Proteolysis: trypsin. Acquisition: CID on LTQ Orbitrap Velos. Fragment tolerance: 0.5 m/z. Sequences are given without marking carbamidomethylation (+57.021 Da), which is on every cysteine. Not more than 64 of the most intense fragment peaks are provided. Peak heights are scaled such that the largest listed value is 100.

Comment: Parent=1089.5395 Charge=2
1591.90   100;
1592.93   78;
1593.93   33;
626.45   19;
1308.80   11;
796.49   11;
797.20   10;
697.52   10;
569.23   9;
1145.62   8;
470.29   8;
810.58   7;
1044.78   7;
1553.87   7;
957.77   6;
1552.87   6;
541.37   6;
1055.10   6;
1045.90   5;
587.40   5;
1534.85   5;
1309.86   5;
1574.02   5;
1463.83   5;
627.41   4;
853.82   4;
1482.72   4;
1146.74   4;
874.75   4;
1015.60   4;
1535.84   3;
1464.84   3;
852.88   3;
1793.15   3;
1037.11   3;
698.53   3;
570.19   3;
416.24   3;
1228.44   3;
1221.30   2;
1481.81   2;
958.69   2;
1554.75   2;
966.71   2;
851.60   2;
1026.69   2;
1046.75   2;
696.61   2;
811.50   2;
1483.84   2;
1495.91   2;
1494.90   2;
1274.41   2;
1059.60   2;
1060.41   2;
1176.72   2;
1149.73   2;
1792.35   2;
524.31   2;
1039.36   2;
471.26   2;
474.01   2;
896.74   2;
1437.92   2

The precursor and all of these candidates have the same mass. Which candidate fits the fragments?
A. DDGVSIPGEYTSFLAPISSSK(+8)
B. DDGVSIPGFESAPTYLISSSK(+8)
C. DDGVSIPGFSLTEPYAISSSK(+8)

DDGVSIPGEYTSFLAPISSSK(+8), listed as A. Counting the matched b and y ions gives 20 for A, 10 for B and 10 for C.

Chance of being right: 99%
Interpreted peaks: y4 = 416.24, b6-H2O = 569.23, b6-H2O isotope = 570.19, b6 = 587.40, y6 = 626.45, y6 isotope = 627.41, y7 = 697.52, y7 isotope = 698.53, y15++ = 796.49, y8 = 810.58, y8 isotope = 811.50, y9 = 957.77, y9 isotope = 958.69, b10-H2O = 1015.60, y10-H2O = 1026.69, y10 = 1044.78, y10 isotope = 1045.90, y11 = 1145.62, y11 isotope = 1146.74, y12 = 1308.80, y12 isotope = 1309.86, b14-H2O = 1463.83, b14-H2O isotope = 1464.84, b14 = 1481.81, b15-H2O = 1534.85, b15-H2O isotope = 1535.84, b15 = 1552.87, b15 isotope = 1553.87, y15-H2O = 1574.02, y15 = 1591.90, y15 isotope = 1592.93